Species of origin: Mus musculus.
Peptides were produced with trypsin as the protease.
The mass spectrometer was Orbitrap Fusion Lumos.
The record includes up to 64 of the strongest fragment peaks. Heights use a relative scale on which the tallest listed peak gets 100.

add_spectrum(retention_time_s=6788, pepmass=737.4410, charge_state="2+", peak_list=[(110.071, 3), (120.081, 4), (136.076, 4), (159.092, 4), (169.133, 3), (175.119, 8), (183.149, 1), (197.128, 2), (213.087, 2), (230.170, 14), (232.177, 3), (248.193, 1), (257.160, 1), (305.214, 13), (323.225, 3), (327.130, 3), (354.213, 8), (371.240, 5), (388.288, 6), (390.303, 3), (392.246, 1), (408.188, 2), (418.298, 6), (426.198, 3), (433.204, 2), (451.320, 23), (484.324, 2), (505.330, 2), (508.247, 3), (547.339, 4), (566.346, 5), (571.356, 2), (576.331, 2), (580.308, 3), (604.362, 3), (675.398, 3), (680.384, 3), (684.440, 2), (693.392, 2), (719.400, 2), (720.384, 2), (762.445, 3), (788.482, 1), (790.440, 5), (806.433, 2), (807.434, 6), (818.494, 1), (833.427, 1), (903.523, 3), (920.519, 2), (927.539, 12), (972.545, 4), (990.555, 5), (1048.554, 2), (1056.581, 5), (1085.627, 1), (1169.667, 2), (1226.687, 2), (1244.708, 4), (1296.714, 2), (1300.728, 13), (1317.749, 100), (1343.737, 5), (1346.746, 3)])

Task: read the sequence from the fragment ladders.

The precursor sits at m/z 737.4410 with charge 2+, so the neutral mass is 1472.867 Da.

y ions in order from the C-terminus, measured from water plus a proton (19.018):
y1 175.119: +156.101 = R
y3 371.240: +196.121 = possibly P + V (order not shown)
y4 484.324: +113.084 = L/I
y5 571.356: +87.032 = S
y6 684.440: +113.084 = L/I
y8 927.539: +243.099 = possibly D + Q, or E + N, or G + W (order not shown)
y9 1056.581: +129.042 = E
Going from the last y ion to the whole peptide (MH+): 417.29 = L/I with the terminal +304.21

b ladder, starting at 1.007 for a proton, read from the N-terminus:
b1 418.298: +417.291 = L/I with the terminal +304.21
b2 547.339: +129.041 = E
b3 604.362: +57.023 = G
b4 790.440: +186.078 = W
b5 903.523: +113.083 = L/I
b6 990.555: +87.032 = S

Putting the steps together: [+304.2071]-LEGWLSL<196.121>R. This is not a full sequence. Each L may be isoleucine.

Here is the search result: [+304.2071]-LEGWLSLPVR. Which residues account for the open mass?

The gap of 196.121 is PV, calculated 196.121.
Total: 1472.868 Da calculated, 1472.867 Da from the precursor.

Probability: 0.99
Assignments: 159.092 (immonium W); 175.119 (y1); 257.160 (y2-NH3); 305.214 (cleaved tag); 354.213 (y3-NH3); 371.240 (y3); 390.303 (a1); 418.298 (b1); 484.324 (y4); 547.339 (b2); 571.356 (y5); 604.362 (b3); 684.440 (y6); 762.445 (a4); 790.440 (b4); 903.523 (b5); 927.539 (y8); 972.545 (b6-H2O); 990.555 (b6); 1056.581 (y9); 1085.627 (b7-H2O)